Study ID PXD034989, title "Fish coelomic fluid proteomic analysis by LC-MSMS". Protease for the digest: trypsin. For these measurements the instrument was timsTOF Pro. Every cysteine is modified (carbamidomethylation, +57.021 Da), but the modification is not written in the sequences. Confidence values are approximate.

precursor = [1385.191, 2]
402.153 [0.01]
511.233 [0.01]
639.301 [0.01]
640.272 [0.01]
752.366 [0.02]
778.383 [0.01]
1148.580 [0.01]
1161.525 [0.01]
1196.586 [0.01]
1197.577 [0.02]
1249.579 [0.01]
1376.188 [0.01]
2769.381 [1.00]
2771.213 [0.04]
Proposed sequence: VYLQDSAPTDASLVITELTLEDYGR
Estimated probability: 60%
Other contenders: none in contention
Observed mass: 2768.367 Da
Peak annotations: {"2769.38": "prec", "752.37": "y6", "1197.58": "y22 2+", "1196.59": "y10", "1161.53": "b11", "1376.19": "prec-H2O 2+"}